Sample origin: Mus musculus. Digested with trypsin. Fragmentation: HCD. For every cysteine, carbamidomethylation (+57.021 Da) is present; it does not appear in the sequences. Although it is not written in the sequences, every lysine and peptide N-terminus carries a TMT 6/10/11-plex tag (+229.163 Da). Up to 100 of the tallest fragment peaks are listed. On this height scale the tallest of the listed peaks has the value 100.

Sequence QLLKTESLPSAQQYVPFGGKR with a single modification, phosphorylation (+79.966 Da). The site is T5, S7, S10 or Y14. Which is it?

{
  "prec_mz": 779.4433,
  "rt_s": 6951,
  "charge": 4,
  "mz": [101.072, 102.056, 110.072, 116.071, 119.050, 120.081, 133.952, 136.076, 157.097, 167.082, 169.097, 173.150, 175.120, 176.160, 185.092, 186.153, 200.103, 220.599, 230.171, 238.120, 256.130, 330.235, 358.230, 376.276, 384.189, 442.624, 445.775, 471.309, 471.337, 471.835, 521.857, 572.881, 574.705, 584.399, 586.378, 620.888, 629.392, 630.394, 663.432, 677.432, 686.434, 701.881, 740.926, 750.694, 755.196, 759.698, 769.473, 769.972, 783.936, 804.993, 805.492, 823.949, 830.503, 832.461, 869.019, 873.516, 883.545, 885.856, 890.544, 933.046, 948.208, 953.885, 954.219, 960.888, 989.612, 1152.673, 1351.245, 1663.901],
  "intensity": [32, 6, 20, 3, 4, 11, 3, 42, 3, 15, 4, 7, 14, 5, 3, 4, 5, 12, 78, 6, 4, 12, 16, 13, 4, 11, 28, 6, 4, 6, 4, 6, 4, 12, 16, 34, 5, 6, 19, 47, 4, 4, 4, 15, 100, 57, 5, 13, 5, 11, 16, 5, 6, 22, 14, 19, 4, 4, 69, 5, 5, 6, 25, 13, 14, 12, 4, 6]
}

Evidence: b5++ at 521.857 and b6++ at 586.378. Fits S7. Does not fit T5. Localization to S7 is in line with y12++ at 783.936 and y13++ at 832.461; localization to S10 is not. Ion evidence (y12++ at 783.936, y13++ at 832.461 and y8 at 1152.673) fits S7, not Y14. Position of the modification: S7. Written out: QLLKTES(ph)LPSAQQYVPFGGKR.

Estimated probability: 0.98
Peak annotations: 101.072 is imm. Q; 102.056 is imm. E; 120.081 is imm. F; 136.076 is imm. Y; 157.097 is internal-PS-CO; 167.082 is internal-PS-H2O; 175.120 is y1; 185.092 is internal-PS; 200.103 is internal-AQ; 230.171 is cleaved tag; 238.120 is internal-PSA-H2O; 256.130 is internal-PSA; 330.235 is a1; 358.230 is b1; 384.189 is internal-PSAQ; 445.775 is y6++; 471.309 is b2; 471.337 is b4++; 521.857 is b5++; 584.399 is b3; 586.378 is b6++; 620.888 is b7-H3PO4++; 629.392 is y4-NH3; 677.432 is b8-H3PO4++; 769.473 is b10-H3PO4++; 783.936 is y12++; 804.993 is b11-H3PO4++; 805.492 is b11-H3PO4++ isotope; 823.949 is y13-NH3++; 832.461 is y13++; 869.019 is b12-H3PO4++; 873.516 is y6-NH3; 890.544 is y6; 933.046 is b13-H3PO4++; 989.612 is y7; 1152.673 is y8